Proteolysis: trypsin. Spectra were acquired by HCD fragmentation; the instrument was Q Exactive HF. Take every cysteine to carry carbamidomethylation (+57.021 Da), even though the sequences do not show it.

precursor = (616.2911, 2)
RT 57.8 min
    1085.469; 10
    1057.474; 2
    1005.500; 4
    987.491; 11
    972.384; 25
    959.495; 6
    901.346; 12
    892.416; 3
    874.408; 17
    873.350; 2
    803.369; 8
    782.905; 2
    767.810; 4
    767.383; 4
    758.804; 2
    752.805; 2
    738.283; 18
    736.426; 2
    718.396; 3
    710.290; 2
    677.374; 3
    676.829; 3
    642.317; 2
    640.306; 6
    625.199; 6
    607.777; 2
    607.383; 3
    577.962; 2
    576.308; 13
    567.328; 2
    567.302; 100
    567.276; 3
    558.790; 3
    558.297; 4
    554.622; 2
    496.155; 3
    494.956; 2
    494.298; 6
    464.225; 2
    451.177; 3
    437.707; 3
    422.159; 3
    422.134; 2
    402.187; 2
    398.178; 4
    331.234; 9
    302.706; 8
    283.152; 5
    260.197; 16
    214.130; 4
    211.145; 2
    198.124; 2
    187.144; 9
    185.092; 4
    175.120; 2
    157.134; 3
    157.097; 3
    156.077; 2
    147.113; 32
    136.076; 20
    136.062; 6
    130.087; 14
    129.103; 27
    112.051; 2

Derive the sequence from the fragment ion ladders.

Converting the precursor at m/z 616.2911 (2+) to neutral mass gives 1230.568 Da.

From the C-terminus, the y series, with water plus one proton (19.018) as its origin:
y1 147.113: +128.095 = K
y2 260.197: +113.084 = L/I
y3 331.234: +71.037 = A
y4 494.298: +163.064 = Y
y5 607.383: +113.085 = L/I
y6 736.426: +129.043 = E
Last y -> MH+ (whole peptide): 495.15 = residues left unassigned

Beginning at a proton (1.007), read the b ions from the N-terminus:
b2 214.130: +213.123 = perhaps G + R, or N + V (order unknown)
b 496.155: +282.025 = residues left unassigned
b 625.199: +129.044 = E
b 738.283: +113.084 = L/I
b 901.346: +163.063 = Y
b 972.384: +71.038 = A
b 1085.469: +113.085 = L/I
Interval from the last b ion to the full peptide (MH+ less H2O): 128.10 = K

Sequence with mass gaps: [gap 213.123][gap 282.025]ELYALK. Each L may be isoleucine.

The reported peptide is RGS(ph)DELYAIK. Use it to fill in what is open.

213.123: RG, 213.123 by calculation
282.025: S(ph)D, 282.025 by calculation
Its calculated mass is 1230.565 Da, and the precursor gives 1230.568.

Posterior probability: 0.99
Matched peaks:
ion	m/z
parent-H3PO4++	567.302
y1	147.113
y1-H2O	129.103
b8	972.384
imm. Y	136.076
b6	738.283
b8-H3PO4	874.408
y2	260.197
y1-NH3	130.087
b7	901.346
b9-H3PO4	987.491
b9	1085.469
y3	331.234
b7-H3PO4	803.369
b6-H3PO4	640.306
b5	625.199
y4	494.298
b3-H3PO4	283.152
b4-H3PO4	398.178
b2	214.130
b4	496.155
b7++	451.177
b8-H3PO4++	437.707
y5	607.383
y6	736.426
a6	710.290
b7-H3PO4++	402.187
a7	873.350
parent-NH3++	607.777
a9	1057.474